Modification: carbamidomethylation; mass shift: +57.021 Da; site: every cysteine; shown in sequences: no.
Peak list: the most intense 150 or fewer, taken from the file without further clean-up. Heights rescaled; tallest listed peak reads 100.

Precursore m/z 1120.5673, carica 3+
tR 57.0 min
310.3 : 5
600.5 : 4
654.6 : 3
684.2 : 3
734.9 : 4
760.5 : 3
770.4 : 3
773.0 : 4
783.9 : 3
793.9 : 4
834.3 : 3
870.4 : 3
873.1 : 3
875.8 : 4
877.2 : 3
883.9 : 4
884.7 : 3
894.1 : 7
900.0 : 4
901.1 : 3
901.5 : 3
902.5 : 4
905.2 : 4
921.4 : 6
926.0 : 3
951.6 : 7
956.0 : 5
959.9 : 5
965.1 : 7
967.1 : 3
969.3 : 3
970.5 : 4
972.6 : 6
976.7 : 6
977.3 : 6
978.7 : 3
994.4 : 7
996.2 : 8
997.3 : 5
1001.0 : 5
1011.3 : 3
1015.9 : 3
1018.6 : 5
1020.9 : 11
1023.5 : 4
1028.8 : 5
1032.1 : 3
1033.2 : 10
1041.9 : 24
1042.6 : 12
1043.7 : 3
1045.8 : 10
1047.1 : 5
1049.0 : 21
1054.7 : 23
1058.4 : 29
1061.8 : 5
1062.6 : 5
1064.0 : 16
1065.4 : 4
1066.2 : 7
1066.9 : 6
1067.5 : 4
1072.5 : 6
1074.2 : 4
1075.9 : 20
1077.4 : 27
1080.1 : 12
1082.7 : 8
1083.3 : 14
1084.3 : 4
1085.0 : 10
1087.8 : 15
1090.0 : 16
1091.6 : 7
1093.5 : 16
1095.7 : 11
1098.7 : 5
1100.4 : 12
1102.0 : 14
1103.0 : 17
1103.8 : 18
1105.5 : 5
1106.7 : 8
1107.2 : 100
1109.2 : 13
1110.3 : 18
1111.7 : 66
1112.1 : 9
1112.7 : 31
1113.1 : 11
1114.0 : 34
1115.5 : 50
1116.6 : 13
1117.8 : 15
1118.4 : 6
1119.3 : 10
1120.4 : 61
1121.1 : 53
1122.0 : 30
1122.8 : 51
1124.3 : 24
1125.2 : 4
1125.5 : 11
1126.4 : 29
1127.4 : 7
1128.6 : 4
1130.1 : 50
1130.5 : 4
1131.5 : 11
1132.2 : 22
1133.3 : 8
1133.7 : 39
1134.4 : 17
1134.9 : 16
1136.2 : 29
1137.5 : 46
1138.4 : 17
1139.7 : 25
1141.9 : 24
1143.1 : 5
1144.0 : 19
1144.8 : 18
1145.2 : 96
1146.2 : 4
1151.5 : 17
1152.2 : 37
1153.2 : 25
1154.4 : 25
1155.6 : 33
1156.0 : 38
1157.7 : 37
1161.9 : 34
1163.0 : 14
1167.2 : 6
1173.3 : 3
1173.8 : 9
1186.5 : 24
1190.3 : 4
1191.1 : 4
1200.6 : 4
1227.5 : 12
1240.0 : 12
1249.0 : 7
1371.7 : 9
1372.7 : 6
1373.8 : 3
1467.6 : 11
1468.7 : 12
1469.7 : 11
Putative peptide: ADLTVATGCALANIPLVVLPDEEFSSINNGMK
Estimated probability: 0.60
Other contenders: -
Neutral mass: 3358.680 Da
Annotated peaks:
1117.8  b22++
1144.0  y21++
1200.6  y22++
1371.7  b14+
1372.7  b14+ iso1
1467.6  y13+
1468.7  b15+
1469.7  b15+ iso1

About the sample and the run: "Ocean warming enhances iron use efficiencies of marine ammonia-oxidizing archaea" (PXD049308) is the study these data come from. Sample from Nitrosopumilus maritimus SCM1. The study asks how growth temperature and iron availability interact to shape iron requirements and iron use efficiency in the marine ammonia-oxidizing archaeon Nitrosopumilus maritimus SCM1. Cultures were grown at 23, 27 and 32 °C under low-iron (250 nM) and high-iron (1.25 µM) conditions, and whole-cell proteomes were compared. Experimental condition: strain: SCM1; material: whole cells; medium: trace metal clean medium with 1 mM ammonia. The digesting enzyme was trypsin. Acquisition was done on Orbitrap Fusion. Expect fragment mass errors of up to 0.5 m/z.